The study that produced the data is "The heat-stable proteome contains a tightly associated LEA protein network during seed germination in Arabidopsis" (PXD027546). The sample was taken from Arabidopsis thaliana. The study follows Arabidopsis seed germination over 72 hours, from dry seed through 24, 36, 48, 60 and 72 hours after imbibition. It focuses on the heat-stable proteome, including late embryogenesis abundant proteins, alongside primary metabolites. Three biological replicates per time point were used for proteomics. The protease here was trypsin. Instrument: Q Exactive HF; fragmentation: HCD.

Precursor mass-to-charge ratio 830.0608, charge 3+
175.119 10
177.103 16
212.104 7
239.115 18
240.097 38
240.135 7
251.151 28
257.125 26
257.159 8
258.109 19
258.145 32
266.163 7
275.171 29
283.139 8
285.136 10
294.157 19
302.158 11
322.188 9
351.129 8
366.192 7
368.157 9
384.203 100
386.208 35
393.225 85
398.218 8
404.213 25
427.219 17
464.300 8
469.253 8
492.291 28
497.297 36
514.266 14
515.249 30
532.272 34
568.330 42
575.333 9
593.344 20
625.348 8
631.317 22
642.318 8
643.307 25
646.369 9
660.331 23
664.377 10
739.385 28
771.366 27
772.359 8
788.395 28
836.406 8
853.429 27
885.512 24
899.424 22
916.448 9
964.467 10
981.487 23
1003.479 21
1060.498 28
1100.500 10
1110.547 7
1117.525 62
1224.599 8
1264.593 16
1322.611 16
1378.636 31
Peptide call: VFHLAGNNQQ(+0.98)GGFGGSQQQQEQK
Est. probability: 80%
Also possible: VFHLAGNNQQGGFGGSQQQQEQK with an M+1 precursor [20%]
Neutral mass: 2487.161 Da
Annotation for the leading candidate:
275.171: y2
404.213: y3
532.272: y4
660.331: y5
788.395: y6
916.448: y7
1003.479: y8
1060.498: y9
1117.525: y10
1264.593: y11
1378.636: y13
384.203: b3
568.330: b5
625.348: b6
739.385: b7
853.429: b8
427.219: b8++
981.487: b9
1110.547: b10
257.159: y2-H2O
258.145: y2-NH3
386.208: y3-H2O
514.266: y4-H2O
515.249: y4-NH3
642.318: y5-H2O
643.307: y5-NH3
771.366: y6-NH3
899.424: y7-NH3
1100.500: y10-NH3
366.192: b3-H2O
836.406: b8-NH3
964.467: b9-NH3
251.151: internal HL
257.125: internal QQ
258.109: internal QQ(+0.98)
285.136: internal FH
322.188: internal HLA
398.218: internal FHL
469.253: internal FHLA